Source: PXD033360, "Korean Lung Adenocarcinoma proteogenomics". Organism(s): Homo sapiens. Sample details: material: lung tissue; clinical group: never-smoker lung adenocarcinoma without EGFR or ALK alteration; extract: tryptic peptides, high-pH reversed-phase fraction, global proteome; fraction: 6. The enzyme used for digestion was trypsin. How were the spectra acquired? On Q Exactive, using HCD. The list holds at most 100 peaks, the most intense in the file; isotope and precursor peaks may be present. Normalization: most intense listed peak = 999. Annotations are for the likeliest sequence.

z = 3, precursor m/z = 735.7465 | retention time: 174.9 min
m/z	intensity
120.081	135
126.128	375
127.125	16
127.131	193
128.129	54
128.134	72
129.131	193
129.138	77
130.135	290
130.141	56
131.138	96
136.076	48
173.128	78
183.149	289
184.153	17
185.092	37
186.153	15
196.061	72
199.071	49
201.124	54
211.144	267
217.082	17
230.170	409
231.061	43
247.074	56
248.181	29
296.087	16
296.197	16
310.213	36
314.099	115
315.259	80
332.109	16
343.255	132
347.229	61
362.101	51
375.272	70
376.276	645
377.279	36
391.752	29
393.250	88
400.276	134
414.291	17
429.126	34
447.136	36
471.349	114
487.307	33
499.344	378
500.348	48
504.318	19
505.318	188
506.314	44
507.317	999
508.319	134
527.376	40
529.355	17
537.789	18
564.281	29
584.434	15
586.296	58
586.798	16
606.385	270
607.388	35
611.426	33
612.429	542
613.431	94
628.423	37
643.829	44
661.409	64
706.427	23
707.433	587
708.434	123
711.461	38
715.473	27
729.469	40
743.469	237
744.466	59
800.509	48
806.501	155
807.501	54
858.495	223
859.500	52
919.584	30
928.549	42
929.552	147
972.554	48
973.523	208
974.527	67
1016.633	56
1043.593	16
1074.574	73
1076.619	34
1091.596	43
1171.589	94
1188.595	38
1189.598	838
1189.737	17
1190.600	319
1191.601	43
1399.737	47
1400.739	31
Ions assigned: 376.276 (y1), 507.317 (y2), 606.385 (y3), 707.433 (y4), 806.501 (y5), 919.584 (y6), 1016.633 (y7), 343.255 (b1), 400.276 (b2), 499.344 (b3), 612.429 (b4), 743.469 (b5), 858.495 (b6), 973.523 (b7), 1074.574 (b8), 1189.598 (b9), 1399.737 (b11), 1171.589 (b9-H2O), 315.259 (a1), 471.349 (a3), 584.434 (a4), 715.473 (a5), 173.128 (int(VT-CO)), 183.149 (int(PL-CO)), 199.071 (int(DT-H2O)), 201.124 (int(VT)), 211.144 (int(PL)), 217.082 (int(DT)), 231.061 (int(DD)), 247.074 (int(MD)), 310.213 (int(PLV)), 314.099 (int(DDT-H2O)), 332.109 (int(DDT)), 362.101 (int(MDD)), 447.136 (int(DDTD)), 230.170 (tag ion), 126.128 (reporter), 127.125 (reporter), 127.131 (reporter), 128.129 (reporter), 128.134 (reporter), 129.131 (reporter), 129.138 (reporter), 130.135 (reporter), 130.141 (reporter), 131.138 (reporter), 184.153 (int(PL-CO) 13C), 377.279 (y1 13C), 500.348 (b3 13C), 508.319 (y2 13C), 607.388 (y3 13C), 613.431 (b4 13C), 708.434 (y4 13C), 744.466 (b5 13C), 807.501 (y5 13C), 859.500 (b6 13C), 974.527 (b7 13C), 1190.600 (b9 13C), 1191.601 (b9 13C2), 1400.739 (b11 13C)
What it could be:
* [+229.1629]-IGVLMDDTDPLVTVMK[+229.1629]	secure, 99%
PTMs: a TMT 6/10/11-plex tag on the N-terminus and a TMT 6/10/11-plex tag on K16 | Theoretical neutral mass: 2204.2202 Da | Bonds covered: 15 of 15 | Protein match: 26S proteasome regulatory subunit 4 (PSMC1, P62191) | Location: 160-175 | Taxon: Homo sapiens | Observed mass: 2204.218 Da | Residues whose order the peaks leave open: none